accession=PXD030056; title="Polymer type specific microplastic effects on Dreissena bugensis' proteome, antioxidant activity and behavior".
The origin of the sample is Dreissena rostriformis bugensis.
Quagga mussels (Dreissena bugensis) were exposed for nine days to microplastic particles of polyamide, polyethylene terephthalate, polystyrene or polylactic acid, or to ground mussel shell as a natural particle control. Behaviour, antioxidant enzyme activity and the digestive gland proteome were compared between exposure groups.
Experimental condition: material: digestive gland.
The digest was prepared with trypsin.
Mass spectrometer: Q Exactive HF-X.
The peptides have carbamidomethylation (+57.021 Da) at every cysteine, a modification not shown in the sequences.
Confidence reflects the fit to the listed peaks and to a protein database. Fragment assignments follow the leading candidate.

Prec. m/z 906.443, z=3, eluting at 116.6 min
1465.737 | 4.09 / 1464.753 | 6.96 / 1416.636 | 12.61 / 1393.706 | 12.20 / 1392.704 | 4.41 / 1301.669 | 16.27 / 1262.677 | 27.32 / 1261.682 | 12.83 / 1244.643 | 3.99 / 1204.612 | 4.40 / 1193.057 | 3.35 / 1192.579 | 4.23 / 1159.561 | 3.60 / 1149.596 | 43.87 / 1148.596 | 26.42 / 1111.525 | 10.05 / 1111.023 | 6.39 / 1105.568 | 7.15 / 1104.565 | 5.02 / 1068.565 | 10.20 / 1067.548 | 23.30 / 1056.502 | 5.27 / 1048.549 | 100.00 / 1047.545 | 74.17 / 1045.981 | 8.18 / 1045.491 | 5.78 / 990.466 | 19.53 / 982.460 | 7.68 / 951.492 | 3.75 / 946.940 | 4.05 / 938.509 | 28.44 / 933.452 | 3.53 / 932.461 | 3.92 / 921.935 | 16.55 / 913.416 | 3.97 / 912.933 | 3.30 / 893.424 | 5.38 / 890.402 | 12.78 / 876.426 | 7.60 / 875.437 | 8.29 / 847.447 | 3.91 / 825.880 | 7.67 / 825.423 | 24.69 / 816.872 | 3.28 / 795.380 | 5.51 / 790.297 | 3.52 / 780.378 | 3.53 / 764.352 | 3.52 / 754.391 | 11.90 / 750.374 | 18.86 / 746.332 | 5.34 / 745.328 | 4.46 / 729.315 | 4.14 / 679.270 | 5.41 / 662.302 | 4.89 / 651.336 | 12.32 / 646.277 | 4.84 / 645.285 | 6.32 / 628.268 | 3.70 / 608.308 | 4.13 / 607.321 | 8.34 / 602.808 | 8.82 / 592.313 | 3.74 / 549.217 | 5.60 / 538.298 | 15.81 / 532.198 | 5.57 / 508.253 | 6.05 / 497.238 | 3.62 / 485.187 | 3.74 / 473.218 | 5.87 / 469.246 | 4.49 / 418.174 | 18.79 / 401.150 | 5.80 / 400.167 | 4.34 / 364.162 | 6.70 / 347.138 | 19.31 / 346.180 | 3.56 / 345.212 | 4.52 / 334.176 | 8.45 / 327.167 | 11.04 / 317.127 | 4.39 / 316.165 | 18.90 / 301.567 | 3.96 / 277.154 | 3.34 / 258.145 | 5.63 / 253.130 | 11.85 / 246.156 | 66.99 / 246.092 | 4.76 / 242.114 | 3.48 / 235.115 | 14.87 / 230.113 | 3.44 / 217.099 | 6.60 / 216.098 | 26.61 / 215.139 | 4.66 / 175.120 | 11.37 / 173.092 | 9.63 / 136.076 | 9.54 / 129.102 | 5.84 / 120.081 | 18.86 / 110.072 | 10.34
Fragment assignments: no assignments
Sequences that fit: unknown
Measured neutral mass: 2716.307 Da